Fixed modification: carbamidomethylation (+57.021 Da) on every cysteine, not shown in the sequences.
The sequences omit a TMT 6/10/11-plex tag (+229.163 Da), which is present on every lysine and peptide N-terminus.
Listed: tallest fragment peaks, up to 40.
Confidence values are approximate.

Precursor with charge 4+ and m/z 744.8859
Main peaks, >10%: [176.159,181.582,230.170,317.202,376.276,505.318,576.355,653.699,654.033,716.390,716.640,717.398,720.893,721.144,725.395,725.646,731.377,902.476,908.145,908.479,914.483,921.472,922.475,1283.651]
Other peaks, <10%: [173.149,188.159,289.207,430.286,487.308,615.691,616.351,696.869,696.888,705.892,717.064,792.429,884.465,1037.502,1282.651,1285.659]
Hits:
* SLGEDNKS[+79.9663]VKDDESEAEK [high, 98%]
Modified residues: phosphorylation on S8 | Intensity explained: 33% | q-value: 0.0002 | Source protein: RNA-binding protein musashi, putative (PF3D7_0916700, Q8I2Y5) | Residues: 82-99 | Protein's organism: Plasmodium falciparum | Neutral mass: 2975.514 Da
Fragment annotation: 230.17 [whole tag], 376.28 [y1+], 731.38 [b5+], 317.20 [b1+], 576.36 [y3+], 505.32 [y2+], 922.48 [y6+ 13C], 921.47 [y6+], 792.43 [y5+], 487.31 [b3+], 616.35 [b4+], 289.21 [a1+], 430.29 [b2+]

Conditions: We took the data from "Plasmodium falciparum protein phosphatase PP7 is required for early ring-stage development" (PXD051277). The sample was taken from Plasmodium falciparum 3D7. Experimental condition: strain: 3D7 DiCre PP7-HA:loxP; material: schizonts (saponin-lysed parasite pellet); medium: RPMI 1640 with Albumax II in human erythrocytes; extract: SMOAC phosphopeptide enrichment, basic reversed-phase fractionation; tmt channels: vehicle (DMSO) vs rapamycin-induced PP7 disruption, 5 each; fraction: fraction 4. The protease here was trypsin. Instrument: Orbitrap Eclipse; fragmentation: HCD.